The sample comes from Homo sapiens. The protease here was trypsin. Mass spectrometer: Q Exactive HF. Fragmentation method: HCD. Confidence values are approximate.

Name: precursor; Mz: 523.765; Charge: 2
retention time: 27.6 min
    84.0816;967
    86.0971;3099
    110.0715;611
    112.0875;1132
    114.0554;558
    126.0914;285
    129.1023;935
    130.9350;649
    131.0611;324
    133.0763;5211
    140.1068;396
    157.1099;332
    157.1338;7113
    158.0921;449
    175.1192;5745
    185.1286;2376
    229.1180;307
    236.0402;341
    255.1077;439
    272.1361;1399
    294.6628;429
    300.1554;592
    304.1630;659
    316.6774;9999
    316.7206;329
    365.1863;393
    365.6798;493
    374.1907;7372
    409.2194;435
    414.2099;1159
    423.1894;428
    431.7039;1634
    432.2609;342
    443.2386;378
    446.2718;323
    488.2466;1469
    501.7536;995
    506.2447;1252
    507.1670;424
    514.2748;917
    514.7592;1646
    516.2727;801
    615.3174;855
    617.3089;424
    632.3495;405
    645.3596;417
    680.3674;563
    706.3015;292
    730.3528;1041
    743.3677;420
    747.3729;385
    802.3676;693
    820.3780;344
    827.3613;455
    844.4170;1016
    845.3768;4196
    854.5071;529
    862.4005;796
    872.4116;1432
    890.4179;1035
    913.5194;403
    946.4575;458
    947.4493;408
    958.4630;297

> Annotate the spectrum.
{"86.0971": "imm(L/I)", "112.0875": "imm(R-NH3)", "157.1099": "y1-H2O+", "157.1338": "a2+", "158.0921": "y1-NH3+", "175.1192": "y1+", "185.1286": "b2+", "229.1180": "internal LD", "300.1554": "b3+", "304.1630": "y2+", "316.6774": "y5++", "365.1863": "y6-H2O++", "365.6798": "y6-NH3++", "374.1907": "y6++", "423.1894": "y7-NH3++", "431.7039": "y7++", "443.2386": "y3-NH3+", "488.2466": "y8++", "514.2748": "y4-NH3+", "514.7592": "parent-H2O++", "615.3174": "y5-NH3+", "632.3495": "y5+", "730.3528": "y6-NH3+", "743.3677": "b7+", "747.3729": "y6+", "844.4170": "a8+", "845.3768": "y7-NH3+", "862.4005": "y7+", "872.4116": "b8+", "958.4630": "y8-NH3+"}

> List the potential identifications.
ALDDTARER
Confidence in the match: almost certain

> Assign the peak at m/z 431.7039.
Identity of m/z 431.7039: y7++ - the last 7 residues (DDTARER), charge 2+.

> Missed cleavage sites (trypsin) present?
1, after R7.

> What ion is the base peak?
Ion: y5++. m/z: 316.6774. Corresponds to the last 5 residues (TARER), charge 2+.

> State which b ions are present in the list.
b2, b3, b7 and b8.